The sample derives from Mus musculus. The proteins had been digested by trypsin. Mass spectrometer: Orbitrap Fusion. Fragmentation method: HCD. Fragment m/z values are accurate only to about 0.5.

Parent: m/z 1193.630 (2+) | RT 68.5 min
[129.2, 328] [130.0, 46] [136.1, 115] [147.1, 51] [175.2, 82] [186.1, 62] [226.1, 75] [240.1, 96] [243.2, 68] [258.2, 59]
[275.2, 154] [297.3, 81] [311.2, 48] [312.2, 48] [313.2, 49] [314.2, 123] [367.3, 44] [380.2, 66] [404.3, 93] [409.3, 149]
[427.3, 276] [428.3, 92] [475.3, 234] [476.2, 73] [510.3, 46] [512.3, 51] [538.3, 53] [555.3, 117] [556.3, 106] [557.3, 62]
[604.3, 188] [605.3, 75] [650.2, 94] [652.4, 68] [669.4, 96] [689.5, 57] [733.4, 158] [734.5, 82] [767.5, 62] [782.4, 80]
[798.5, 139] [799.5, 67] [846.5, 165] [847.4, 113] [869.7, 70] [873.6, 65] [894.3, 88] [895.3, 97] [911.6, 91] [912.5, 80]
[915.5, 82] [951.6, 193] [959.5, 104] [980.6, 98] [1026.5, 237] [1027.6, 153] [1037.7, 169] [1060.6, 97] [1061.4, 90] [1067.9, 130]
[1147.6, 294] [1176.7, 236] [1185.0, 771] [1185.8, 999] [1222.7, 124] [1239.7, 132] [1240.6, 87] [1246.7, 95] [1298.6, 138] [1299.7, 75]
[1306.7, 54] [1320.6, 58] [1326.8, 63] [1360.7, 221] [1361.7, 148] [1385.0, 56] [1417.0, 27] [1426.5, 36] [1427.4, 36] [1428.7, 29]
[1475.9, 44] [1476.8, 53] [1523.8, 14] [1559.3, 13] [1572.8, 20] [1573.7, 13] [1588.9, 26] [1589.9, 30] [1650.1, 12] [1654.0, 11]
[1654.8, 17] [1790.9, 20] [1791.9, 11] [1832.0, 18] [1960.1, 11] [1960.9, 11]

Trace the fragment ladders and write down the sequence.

Neutral precursor mass: 2385.245 Da, from m/z 1193.630 at charge 2+.

y series, read from the C-terminus, starting from water plus a proton (19.018):
y1 147.1: +128.1 = K/Q
y2 275.2: +128.1 = K/Q
y3 404.3: +129.1 = E
y4 475.3: +71.0 = A
y5 604.3: +129.0 = E
y6 733.4: +129.1 = E
y7 846.5: +113.1 = L/I
y8 959.5: +113.0 = L/I
y9 1060.6: +101.1 = T
y10 1147.6: +87.0 = S
y11 1246.7: +99.1 = V
y12 1360.7: +114.0 = N
y13 1475.9: +115.2 = D
y14 1588.9: +113.0 = L/I
Spacing between the final y ion and MH+: 797.4 = residues not identified by this step

b series, N-terminal end first, starting from the mass of a proton (1.007):
b2 186.1: +185.1 = a gap (could be A + N, or G + K/Q, in either order)
b3 314.2: +128.1 = K/Q
b4 427.3: +113.1 = L/I
b5 555.3: +128.0 = K/Q
b6 669.4: +114.1 = N
b7 798.5: +129.1 = E
b8 911.6: +113.1 = L/I
b9 1026.5: +114.9 = D
b11 1239.7: +213.2 = a gap (could be G + R, or N + V, in either order)
b12 1326.8: +87.1 = S
b? 1654.0: +327.2 = residues not identified by this step

The steps fix [gap 185.1](K/Q)L(K/Q)NELDNVSTLLEEAE(K/Q)(K/Q), where a mass stands for residues that they leave open. Leu and Ile weigh the same, so both are written L.

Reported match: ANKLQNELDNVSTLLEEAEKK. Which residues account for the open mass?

AN weighs 185.080, for the gap of 185.1.
The peptide's calculated mass is 2385.239 Da.

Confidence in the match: high, 99%
Assigned peaks:
ion	m/z
y1-18	129.2
y1	147.1
b2	186.1
y2-17	258.2
y2	275.2
b3-17	297.3
b3	314.2
y3	404.3
b4-18	409.3
b4	427.3
b4+i	428.3
y4	475.3
y4+i	476.2
b5-17	538.3
b5	555.3
y5	604.3
y5+i	605.3
b6-17	652.4
b6	669.4
y6	733.4
y6+i	734.5
b7	798.5
b7+i	799.5
y7	846.5
y7+i	847.4
b8	911.6
y8	959.5
y17^2	980.6
b9	1026.5
b9+i	1027.6
y9	1060.6
y10	1147.6
parent-18^2	1185.0
b11-17	1222.7
b11	1239.7
b11+i	1240.6
y11	1246.7
b12	1326.8
y12	1360.7
y12+i	1361.7
y13	1475.9
b14-17	1523.8
y14	1588.9
y14+i	1589.9
b15	1654.0